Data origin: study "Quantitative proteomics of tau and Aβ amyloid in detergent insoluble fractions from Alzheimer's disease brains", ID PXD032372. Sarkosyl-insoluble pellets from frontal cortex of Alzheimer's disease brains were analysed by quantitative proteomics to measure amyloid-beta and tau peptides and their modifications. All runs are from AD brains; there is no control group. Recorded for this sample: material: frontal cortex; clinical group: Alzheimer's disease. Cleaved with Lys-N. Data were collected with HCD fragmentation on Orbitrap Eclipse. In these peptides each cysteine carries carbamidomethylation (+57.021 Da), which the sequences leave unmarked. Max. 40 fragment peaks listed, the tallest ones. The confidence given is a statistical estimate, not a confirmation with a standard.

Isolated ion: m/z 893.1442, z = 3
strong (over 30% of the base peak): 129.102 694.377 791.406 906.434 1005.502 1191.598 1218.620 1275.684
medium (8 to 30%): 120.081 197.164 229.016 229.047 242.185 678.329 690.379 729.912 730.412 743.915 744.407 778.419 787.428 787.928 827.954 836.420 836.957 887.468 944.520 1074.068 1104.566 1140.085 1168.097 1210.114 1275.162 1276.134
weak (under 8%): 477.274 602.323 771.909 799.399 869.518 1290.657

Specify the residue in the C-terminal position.
Glutamate, E.

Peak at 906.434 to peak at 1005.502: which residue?
The gap is 99.068, which matches valine (V), residue mass 99.068.

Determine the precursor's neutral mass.
Mass (neutral) 2676.411 Da, computed as (m/z − 1.00728) × 3.

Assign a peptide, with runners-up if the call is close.
KLTGMAFRVPTANVSVVDLTCRLE
Reliability: 0.99
Other candidates: n/a

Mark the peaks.
1218.620 y22++, 1005.502 y8, 1191.598 y10, 906.434 y7, 694.377 b13++, 791.406 y6, 1168.097 y21++, 1275.162 y23++, 778.419 b15-H2O++, 887.468 precursor-NH3+++, 1104.566 y9, 787.928 b15++ M+1, 743.915 b14++, 836.957 b16++, 678.329 y5, 1074.068 y19++, 787.428 b15++, 827.954 b16-H2O++, 242.185 b2, 1210.114 y22-NH3++, 120.081 imm(F), 1290.657 y11

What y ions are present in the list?
y5, y6, y7, y8, y9, y10, y11, y19, y21, y22 and y23.

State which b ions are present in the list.
b2, b13, b14, b15 and b16.

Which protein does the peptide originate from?
Glyceraldehyde-3-phosphate dehydrogenase (GAPDH, P04406), residues 227 to 250.

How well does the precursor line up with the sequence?
The computed m/z is 893.1437; the error is therefore +0.6 ppm.